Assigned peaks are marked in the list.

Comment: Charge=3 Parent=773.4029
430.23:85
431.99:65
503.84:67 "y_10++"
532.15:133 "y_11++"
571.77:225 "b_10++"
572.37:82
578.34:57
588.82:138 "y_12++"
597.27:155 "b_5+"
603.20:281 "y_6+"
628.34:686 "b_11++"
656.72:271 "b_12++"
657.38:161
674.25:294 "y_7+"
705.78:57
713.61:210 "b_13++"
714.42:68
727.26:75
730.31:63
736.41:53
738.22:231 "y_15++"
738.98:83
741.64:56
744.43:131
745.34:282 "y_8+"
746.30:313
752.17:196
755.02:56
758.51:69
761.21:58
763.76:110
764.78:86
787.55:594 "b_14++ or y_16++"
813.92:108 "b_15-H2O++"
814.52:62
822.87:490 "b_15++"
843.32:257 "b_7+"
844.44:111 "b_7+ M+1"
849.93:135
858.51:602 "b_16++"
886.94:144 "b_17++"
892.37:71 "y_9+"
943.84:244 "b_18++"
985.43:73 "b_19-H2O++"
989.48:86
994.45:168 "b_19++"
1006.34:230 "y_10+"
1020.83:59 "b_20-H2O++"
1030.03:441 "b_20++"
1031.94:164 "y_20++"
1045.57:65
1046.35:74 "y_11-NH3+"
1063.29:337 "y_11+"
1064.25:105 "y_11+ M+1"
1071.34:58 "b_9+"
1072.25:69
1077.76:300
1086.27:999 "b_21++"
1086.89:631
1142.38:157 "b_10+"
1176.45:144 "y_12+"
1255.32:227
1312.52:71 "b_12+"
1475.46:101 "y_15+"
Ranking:
1. RVPPM(ox)FVPMAIGNM(ox)AAGNTAIK: confident, 98%
Protein match: 3-oxoacyl-[acyl-carrier-protein] synthase 2 (C8U37_10974, A0A2T5IKG9); Protein positions: 127-148; Species: Trichococcus patagoniensis; Observed mass: 2317.187 Da

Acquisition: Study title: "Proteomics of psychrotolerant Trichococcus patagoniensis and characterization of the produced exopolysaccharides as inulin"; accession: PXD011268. Origin (species): Trichococcus patagoniensis. Sample conditions: strain: DSM 18806T; material: cells; treatment: growth at 30 °C; extract: French press lysate, in-gel tryptic digest; fraction: gel slice b. The protease used was trypsin. Fragmentation by CID; spectra measured on LTQ Orbitrap. MS2 resolution: low (0.5 m/z tolerance).